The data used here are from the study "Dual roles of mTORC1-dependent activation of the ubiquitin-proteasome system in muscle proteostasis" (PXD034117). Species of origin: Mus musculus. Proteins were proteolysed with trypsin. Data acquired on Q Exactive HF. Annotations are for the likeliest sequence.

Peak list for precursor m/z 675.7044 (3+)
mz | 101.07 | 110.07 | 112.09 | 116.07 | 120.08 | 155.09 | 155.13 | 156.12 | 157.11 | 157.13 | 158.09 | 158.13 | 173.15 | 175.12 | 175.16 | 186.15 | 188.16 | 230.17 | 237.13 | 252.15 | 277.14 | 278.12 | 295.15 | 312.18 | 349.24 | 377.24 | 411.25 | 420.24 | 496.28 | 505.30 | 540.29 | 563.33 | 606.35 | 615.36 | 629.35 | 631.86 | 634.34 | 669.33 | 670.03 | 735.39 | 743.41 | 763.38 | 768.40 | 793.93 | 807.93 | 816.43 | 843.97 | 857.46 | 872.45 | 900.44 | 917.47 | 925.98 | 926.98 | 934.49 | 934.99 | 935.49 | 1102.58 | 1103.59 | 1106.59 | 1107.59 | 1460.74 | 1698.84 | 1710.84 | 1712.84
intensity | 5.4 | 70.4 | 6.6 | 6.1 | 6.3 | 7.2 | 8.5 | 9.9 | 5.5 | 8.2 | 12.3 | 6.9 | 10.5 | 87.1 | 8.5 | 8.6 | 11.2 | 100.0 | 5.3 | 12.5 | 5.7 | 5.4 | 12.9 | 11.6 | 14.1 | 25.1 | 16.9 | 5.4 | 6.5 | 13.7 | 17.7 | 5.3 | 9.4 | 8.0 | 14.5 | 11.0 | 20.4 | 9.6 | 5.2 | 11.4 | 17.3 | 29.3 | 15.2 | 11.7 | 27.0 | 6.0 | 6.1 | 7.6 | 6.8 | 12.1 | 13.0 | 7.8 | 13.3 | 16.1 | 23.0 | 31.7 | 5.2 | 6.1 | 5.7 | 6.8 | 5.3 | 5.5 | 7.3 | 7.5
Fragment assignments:
y1 +R: 175.12
y2 +H: 312.18
y3 +V: 411.25
y4 +E: 540.29
y5 +E: 669.33
y6 +V: 768.40
y7++ +K(tmt): 563.33
y8++ +H: 631.86
b1 +(tmt)-F: 377.24
b2 +Q: 505.30
b3 +E: 634.34
b4 +E: 763.38
b5 +H: 900.44
b6++ +K(tmt): 629.35
b8++ +VE: 743.41
b9++ +E: 807.93
b10++ +V: 857.46
y1-H2O: 157.11
y1-NH3: 158.09
y2-NH3: 295.15
y11-NH3++: 816.43
a1: 349.24
a3: 606.35
a4: 735.39
a5: 872.45
p-NH3+++: 670.03
int. VH: 237.13
imm(Q): 101.07
imm(H): 110.07
imm(R-NH3): 112.09
imm(F): 120.08
intact tag: 230.17
Top hit: (tmt)-FQEEHK(tmt)VEEVHR
Estimated probability: 0.99
Other contenders: none close
Modified residues: a TMT 6/10/11-plex tag on the N-terminus and a TMT 6/10/11-plex tag on K6; Elemental formula: C84[13C]8H143N23[15N]2O26; Theoretical neutral mass: 2024.0845 Da; Mass error: +3.4 ppm; Matched intensity: 67%; Backbone bonds with an ion: 11 of 11; Protein's organism: Mus musculus; Residues whose order the peaks leave open: none